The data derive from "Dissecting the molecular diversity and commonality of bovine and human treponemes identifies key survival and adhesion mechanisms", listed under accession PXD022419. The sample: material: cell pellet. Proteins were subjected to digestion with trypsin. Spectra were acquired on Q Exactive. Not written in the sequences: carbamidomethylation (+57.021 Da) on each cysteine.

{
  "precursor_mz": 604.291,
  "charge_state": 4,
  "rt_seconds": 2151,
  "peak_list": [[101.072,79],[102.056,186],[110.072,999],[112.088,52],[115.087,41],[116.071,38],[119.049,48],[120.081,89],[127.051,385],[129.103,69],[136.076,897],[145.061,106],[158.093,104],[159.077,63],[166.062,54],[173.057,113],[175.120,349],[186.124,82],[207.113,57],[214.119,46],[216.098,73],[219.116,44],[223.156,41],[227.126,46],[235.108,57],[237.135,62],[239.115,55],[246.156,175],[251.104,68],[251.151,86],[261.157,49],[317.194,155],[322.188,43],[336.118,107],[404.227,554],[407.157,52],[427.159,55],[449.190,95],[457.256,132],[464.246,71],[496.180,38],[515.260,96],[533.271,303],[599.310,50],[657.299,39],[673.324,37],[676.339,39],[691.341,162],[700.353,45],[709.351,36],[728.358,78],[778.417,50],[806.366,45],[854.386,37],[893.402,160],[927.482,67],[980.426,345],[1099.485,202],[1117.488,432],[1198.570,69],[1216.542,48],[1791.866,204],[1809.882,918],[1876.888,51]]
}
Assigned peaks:
110.07 immonium H
136.08 immonium Y
404.23 y4
1117.49 y11
175.12 y1
980.43 y10
533.27 y5
1099.49 y11-H2O
102.06 immonium E
246.16 y2
691.34 y7
893.40 y9
317.19 y3
173.06 b2
336.12 b3
145.06 a2
158.09 y1-NH3
515.26 y5-H2O
251.15 internal LH
186.12 internal NV-CO
216.10 internal TN
1198.57 b11
159.08 internal SA
237.14 internal VH
207.11 internal YA-CO
235.11 internal YA
427.16 internal HSSD
239.12 internal HT
112.09 immonium R-NH3
407.16 b4
1876.89 y18-H2O
1216.54 y12
214.12 internal NV
806.37 y8
322.19 internal ALH
223.16 internal LH-CO
657.30 b6
673.32 y7-H2O
854.39 b8-H2O
709.35 b13-NH3++
Assignment: GDYALHTNINVVHSSDSAESAAR (0.99)
Theoretical neutral mass: 2413.1258 Da
Intensity explained: 70%
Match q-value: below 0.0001
From protein: Nucleoside diphosphate kinase (ndk, A0AA87NRM1)
Observed mass: 2413.135 Da